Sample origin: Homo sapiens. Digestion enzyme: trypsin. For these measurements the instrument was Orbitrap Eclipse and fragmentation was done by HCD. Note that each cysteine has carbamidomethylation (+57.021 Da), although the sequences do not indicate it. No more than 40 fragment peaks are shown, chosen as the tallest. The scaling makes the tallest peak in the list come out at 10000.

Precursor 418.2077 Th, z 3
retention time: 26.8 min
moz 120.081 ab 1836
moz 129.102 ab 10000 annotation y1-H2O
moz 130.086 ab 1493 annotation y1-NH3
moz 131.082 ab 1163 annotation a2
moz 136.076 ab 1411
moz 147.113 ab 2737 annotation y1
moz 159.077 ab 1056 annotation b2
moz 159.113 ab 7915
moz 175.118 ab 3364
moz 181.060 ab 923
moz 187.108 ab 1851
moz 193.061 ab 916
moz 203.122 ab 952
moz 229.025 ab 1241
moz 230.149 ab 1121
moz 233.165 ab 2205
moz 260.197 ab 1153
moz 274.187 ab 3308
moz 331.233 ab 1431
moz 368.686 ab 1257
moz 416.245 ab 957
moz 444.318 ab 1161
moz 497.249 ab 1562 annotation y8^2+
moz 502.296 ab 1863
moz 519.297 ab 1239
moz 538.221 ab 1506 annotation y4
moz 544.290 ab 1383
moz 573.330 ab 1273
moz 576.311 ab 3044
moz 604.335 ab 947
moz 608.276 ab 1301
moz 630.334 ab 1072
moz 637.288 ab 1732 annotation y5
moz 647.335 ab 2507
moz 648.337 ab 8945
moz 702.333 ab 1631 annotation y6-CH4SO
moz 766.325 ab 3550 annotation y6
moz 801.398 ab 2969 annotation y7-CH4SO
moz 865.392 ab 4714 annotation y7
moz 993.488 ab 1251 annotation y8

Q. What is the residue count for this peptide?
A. Number of residues: 11.

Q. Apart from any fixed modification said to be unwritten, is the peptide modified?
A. Yep: oxidation on M9.

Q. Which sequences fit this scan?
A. ASTKVEVDM(ox)EK
Assignment confidence: very high, 99%
Competing matches: -

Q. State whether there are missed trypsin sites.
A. Cleavage did not occur after K4; the total is 1.

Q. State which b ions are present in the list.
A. b2.

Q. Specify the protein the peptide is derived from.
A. Vesicle-fusing ATPase (NSF, P46459), residues 459 to 469.

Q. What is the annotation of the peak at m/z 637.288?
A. At m/z 637.288 the ion is y5, which denotes the last 5 residues (VDMEK), charge 1+.